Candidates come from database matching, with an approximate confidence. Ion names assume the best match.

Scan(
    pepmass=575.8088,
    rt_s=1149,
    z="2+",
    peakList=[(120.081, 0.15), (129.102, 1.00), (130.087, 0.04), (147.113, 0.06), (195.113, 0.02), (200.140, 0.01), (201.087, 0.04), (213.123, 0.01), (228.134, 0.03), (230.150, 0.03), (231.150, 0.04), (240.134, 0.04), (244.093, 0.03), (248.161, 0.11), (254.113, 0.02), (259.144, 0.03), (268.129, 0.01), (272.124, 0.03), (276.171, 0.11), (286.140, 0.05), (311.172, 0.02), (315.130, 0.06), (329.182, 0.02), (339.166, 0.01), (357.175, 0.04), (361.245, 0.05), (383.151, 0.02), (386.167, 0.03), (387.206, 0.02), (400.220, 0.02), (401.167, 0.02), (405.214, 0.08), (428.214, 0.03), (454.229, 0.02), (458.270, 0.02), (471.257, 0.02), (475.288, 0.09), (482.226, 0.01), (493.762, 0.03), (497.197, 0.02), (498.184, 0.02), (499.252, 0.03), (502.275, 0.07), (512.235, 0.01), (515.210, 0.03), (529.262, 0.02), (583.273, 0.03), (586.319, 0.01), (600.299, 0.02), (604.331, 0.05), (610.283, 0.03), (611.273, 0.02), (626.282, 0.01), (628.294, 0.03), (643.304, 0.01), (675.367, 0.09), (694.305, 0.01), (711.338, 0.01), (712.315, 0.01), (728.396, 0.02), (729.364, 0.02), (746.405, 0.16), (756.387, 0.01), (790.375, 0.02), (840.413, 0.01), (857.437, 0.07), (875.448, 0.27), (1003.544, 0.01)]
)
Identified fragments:
y1 +K	147.113
y2 +T	248.161
y3 +L	361.245
y4 +N	475.288
y5 +E	604.331
y6 +A	675.367
y7 +A	746.405
y8 +E	875.448
y9 +K	1003.544
y9²⁺	502.275
b2 +FK	276.171
b3 +E	405.214
b7	790.375
y1-H2O	129.102
y1-NH3	130.087
y2-H2O	230.150
y5-H2O	586.319
y6-H2O²⁺	329.182
y7-H2O	728.396
y8-H2O	857.437
y9-NH3²⁺	493.762
b2-NH3	259.144
b3-H2O	387.206
NL-CO internal	200.140
EA internal	201.087
NL internal	228.134
EN internal	244.093
EAA-H2O internal	254.113
EAA internal	272.124
AEN internal	315.130
ENL-H2O internal	339.166
ENL internal	357.175
AAEN internal	386.167
KEAA internal	400.220
EAAE internal	401.167
AENL internal	428.214
immonium F	120.081
Peptide call: FKEAAENLTK, confident, 99%
Modifications: none | Monoisotopic mass: 1149.6030 Da | Error: +0.1 ppm | Bonds covered: 9 of 9 | Precursor neutral mass: 1149.603 Da | Stretches of unproven order: none

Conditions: Sample details: run type: standard. Fragmentation method: HCD. Source: synthetic peptides.